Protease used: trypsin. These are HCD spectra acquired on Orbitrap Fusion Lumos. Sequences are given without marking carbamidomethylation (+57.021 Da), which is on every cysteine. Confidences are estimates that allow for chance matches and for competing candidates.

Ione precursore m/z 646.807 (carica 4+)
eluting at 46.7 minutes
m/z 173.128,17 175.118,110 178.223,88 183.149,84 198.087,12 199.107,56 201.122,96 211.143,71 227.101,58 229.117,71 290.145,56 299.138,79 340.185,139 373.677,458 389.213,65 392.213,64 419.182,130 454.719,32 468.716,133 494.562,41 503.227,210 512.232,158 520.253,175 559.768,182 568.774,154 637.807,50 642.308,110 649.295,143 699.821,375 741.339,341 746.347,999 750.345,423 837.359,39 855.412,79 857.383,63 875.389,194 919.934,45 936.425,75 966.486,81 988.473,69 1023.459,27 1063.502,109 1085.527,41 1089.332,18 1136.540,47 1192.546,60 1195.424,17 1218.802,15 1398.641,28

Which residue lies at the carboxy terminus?
That is arginine (R).

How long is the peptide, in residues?
Residues: 23.

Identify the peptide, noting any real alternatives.
ADRGDAHNVSIFDTPLEPEMVDR [very strong]

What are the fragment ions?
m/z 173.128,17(internal-SI-CO) 175.118,110(y1) 178.223,88(none) 183.149,84(internal-PL-CO) 198.087,12(none) 199.107,56(internal-TP) 201.122,96(internal-SI) 211.143,71(internal-PL) 227.101,58(internal-EP) 229.117,71(none) 290.145,56(y2) 299.138,79(none) 340.185,139(internal-PLE) 373.677,458(y6++) 389.213,65(y3) 392.213,64(none) 419.182,130(b8++) 454.719,32(none) 468.716,133(b9++) 494.562,41(none) 503.227,210(y4-NH3) 512.232,158(b10++) 520.253,175(y4) 559.768,182(b11-H2O++) 568.774,154(b11++) 637.807,50(none) 642.308,110(b12++) 649.295,143(y5) 699.821,375(b13++) 741.339,341(b14-H2O++) 746.347,999(y6) 750.345,423(b14++) 837.359,39(b8) 855.412,79(b16++) 857.383,63(y7-H2O) 875.389,194(y7) 919.934,45(b17++) 936.425,75(b9) 966.486,81(none) 988.473,69(y8) 1023.459,27(b10) 1063.502,109(none) 1085.527,41(y9) 1089.332,18(none) 1136.540,47(b11) 1192.546,60(none) 1195.424,17(none) 1218.802,15(none) 1398.641,28(b13)